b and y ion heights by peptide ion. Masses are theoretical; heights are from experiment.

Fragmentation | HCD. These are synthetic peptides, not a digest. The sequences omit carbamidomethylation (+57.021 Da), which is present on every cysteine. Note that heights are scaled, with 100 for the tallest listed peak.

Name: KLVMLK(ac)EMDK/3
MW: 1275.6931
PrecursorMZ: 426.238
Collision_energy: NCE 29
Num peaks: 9
147.113 78 y1+
262.140 56 y2+
341.255 32 b3+
393.180 53 y3+
472.295 69 b4+
522.223 82 y4+
585.379 54 b5+
692.328 100 y5+
805.412 13 y6+

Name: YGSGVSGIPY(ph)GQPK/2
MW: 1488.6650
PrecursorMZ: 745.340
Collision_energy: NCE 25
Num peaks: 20
221.092 3 b2+
244.166 9 y2+
308.124 3 b3+
365.146 4 b4+
429.246 2 y4+
464.214 16 b5+
551.246 2 b6+
591.781 2 y11++
608.267 3 b7+
635.297 3 y12++
663.808 2 y13++
672.275 2 y5+
721.352 17 b8+
769.328 100 y6+
882.412 7 y7+
939.434 25 y8+
1026.466 64 y9+
1125.534 5 y10+
1182.555 5 y11+
1246.514 4 b12+

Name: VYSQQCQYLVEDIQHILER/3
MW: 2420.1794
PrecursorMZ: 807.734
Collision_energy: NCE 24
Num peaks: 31
175.119 4 y1+
263.139 38 b2+
304.162 2 y2+
334.198 1 y5++
350.171 7 b3+
417.246 6 y3+
454.769 3 y7++
478.230 4 b4+
512.283 3 y8++
530.330 4 y4+
576.804 7 y9++
606.288 6 b5+
626.338 8 y10++
667.389 7 y5+
682.880 9 y11++
764.412 11 y12++
795.447 6 y6+
828.441 9 y13++
894.377 2 b7+
908.457 37 y14++
972.486 37 y15++
1023.558 4 y8+
1036.515 13 y16++
1057.441 2 b8+
1080.031 100 y17++
1152.601 7 y9+
1161.563 8 y18++
1170.525 2 b9+
1251.669 6 y10+
1364.753 2 y11+
1527.817 1 y12+

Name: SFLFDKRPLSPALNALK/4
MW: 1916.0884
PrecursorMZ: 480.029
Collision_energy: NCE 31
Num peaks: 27
147.113 59 y1+
235.108 83 b2+
260.197 36 y2+
279.684 8 y5++
331.184 10 b8+++
331.234 27 y3+
348.192 41 b3+
363.729 22 y7++
445.277 87 y4+
447.745 5 b7++
495.260 5 b4+
552.814 11 b9++
553.307 8 b15+++
558.361 67 y5+
561.670 13 y15+++
596.330 94 b10++
610.287 8 b5+
629.398 21 y6+
644.856 5 b11++
654.411 6 y12++
680.375 100 b12++
711.925 14 y13++
726.451 14 y7+
736.917 5 b13++
785.459 6 y14++
793.938 5 b14++
894.483 6 b7+

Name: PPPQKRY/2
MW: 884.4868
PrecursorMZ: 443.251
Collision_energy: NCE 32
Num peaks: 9
195.113 6 b2+
297.672 1 y4++
338.182 1 y2+
346.198 32 y5++
394.724 100 y6++
466.277 4 y3+
594.336 10 y4+
691.389 84 y5+
788.441 40 y6+

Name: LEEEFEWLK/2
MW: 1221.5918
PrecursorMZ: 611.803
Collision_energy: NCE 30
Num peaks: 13
147.113 12 y1+
243.134 60 b2+
260.197 9 y2+
361.697 2 y5++
372.177 7 b3+
446.276 18 y3+
501.219 2 b4+
575.319 12 y4+
722.387 24 y5+
777.330 2 b6+
851.430 25 y6+
980.472 100 y7+
1109.515 35 y8+

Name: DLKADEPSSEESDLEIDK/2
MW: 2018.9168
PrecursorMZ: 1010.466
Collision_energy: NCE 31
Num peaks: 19
229.118 8 b2+
357.213 15 b3+
428.250 53 b4+
504.266 19 y4+
543.277 100 b5+
739.331 4 y13++
758.836 4 b14++
896.410 28 y16++
943.437 6 b9+
948.452 9 y8+
952.952 13 y17++
1072.479 8 b10+
1077.495 8 y9+
1288.554 6 b12+
1348.611 4 y12+
1477.654 81 y13+
1516.665 15 b14+
1592.681 17 y14+
1663.718 13 y15+

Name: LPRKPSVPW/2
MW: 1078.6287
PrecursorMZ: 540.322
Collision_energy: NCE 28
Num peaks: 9
205.097 3 y1+
302.150 100 y2+
389.750 3 b7++
401.218 2 y3+
438.277 10 b8++
483.780 5 y8++
495.340 2 b4+
679.425 1 b6+
778.493 75 b7+

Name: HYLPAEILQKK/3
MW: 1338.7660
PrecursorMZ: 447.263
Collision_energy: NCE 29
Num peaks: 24
147.113 9 y1+
256.137 15 b4++
258.679 9 y4++
275.208 20 y2+
291.655 3 b5++
301.130 30 b2+
315.221 20 y5++
356.177 4 b6++
379.742 4 y6++
403.266 20 y3+
414.214 100 b3+
463.787 20 y8++
511.266 2 b4+
516.350 74 y4+
520.329 7 y9++
582.303 52 b5+
601.861 2 y10++
629.434 44 y5+
711.346 69 b6+
758.477 23 y6+
824.430 14 b7+
829.514 9 y7+
926.567 7 y8+
937.514 2 b8+

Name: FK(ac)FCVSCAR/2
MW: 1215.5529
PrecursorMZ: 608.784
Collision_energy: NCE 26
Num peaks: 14
175.119 2 y1+
246.156 2 y2+
318.181 53 b2+
406.187 4 y3+
450.197 3 y7++
465.250 11 b3+
493.219 16 y4+
535.250 13 y8++
592.287 10 y5+
625.280 3 b4+
724.349 1 b5+
752.318 30 y6+
899.386 100 y7+
1069.492 2 y8+

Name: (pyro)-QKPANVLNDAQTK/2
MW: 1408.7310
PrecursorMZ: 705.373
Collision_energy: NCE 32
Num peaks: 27
147.113 26 y1+
240.134 80 b2+
248.160 68 y2+
311.171 8 b6++
337.187 18 b3+
376.219 17 y3+
408.224 31 b4+
447.256 54 y4+
482.248 4 b9++
501.764 1 y9++
522.267 13 b5+
562.283 22 y5+
585.809 80 y11++
621.336 23 b6+
632.320 2 b12++
649.857 1 y12++
676.326 56 y6+
734.420 9 b7+
789.410 100 y7+
848.462 3 b8+
888.479 30 y8+
963.489 11 b9+
1002.521 30 y9+
1034.526 5 b10+
1073.559 17 y10+
1162.585 4 b11+
1170.611 25 y11+